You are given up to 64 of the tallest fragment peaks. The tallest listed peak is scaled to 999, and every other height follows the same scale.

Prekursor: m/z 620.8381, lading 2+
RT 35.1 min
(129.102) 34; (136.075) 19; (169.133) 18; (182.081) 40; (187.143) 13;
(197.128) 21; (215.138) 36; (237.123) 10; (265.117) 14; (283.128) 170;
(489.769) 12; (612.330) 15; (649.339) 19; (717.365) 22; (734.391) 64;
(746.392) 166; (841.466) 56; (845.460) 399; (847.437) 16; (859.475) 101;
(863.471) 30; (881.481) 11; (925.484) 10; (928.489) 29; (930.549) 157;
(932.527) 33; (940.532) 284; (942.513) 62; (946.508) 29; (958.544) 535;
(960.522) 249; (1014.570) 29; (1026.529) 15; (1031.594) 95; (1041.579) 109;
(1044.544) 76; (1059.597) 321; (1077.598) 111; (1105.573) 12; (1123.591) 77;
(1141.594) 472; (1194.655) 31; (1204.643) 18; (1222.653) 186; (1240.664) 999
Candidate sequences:
- VPYRNSKLTY 0.99
PTMs: none
Elemental formula: C57H89N15O16
Calculated mass: 1239.6612 Da
Precursor error: +0.4 ppm
Explained intensity: 78%
Order not shown by the fragments: R4-S6
Fragment matches: immonium Y at 136.075, a2 at 169.133, y1 at 182.081, int LT-28 at 187.143, b2 at 197.128, int LT at 215.138, y2-18 at 265.117, y2 at 283.128, b6 at 717.365, int PYRNSK at 746.392, b7 at 845.460, y7-18 at 863.471, y7 at 881.481, a8 at 930.549, b8-18 at 940.532, b8 at 958.544, y8-18 at 1026.529, a9 at 1031.594, b9-18 at 1041.579, y8 at 1044.544, b9 at 1059.597, y9-18 at 1123.591, y9 at 1141.594, p at 1240.664

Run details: Conditions of this sample: organism: Homo sapiens infected with Mycobacterium bovis BCG; strain: THP-1; material: macrophage-like cells (PMA-differentiated); treatment: infection with BCG-GFP; extract: HLA class I-bound peptides (W6/32 immunoprecipitation); fraction: pooled even HPLC fractions. A protease was not used on the sample before the peptides were measured. Measured on Orbitrap Fusion Lumos.